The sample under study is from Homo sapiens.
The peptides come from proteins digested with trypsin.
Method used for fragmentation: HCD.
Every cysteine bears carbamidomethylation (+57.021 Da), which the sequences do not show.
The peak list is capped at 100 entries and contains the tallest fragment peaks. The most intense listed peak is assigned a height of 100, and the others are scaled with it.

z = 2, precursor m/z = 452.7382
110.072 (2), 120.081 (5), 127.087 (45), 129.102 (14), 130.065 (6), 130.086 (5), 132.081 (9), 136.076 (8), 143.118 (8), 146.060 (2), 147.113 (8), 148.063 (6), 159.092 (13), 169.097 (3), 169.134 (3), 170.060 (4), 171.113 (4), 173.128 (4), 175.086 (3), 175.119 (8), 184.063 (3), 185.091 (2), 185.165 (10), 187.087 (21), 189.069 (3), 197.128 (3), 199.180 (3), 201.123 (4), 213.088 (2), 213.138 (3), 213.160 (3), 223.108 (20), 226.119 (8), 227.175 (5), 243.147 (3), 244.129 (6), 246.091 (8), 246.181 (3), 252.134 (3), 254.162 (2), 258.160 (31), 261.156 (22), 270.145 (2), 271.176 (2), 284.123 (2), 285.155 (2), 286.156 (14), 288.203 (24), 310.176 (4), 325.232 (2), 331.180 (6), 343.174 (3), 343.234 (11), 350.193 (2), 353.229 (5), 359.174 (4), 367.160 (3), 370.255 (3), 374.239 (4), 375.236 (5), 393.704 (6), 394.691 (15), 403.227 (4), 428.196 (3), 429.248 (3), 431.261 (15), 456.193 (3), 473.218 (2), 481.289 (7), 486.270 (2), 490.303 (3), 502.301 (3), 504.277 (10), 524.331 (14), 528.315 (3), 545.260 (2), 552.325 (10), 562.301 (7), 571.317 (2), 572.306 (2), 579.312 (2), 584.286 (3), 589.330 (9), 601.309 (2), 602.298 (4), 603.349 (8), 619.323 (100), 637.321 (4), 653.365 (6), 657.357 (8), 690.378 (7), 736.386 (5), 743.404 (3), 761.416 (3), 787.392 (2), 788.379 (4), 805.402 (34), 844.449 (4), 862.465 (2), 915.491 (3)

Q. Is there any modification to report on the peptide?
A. No reportable modification.

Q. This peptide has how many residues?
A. 8 residues.

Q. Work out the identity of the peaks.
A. y1 147.113 | y2 261.156 | y3 374.239 | y4 431.261 | y5 562.301 | y6 619.323 | y7 805.402 | b2 286.156 | b3 343.174 | y1-H2O 129.102 | y1-NH3 130.086 | y2-H2O 243.147 | y2-NH3 244.129 | y6-NH3 602.298 | y7-NH3 788.379 | y7-NH3(2+) 394.691 | a2 258.160 | internal GMG 246.091 | internal GLN 285.155 | internal GMGL 359.174 | imm W 159.092

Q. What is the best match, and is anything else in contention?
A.
#1 VWGMGLNK: confident

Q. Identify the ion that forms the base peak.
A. The ion at m/z 619.323 is y6, corresponding to the last 6 residues (GMGLNK), charge 1+.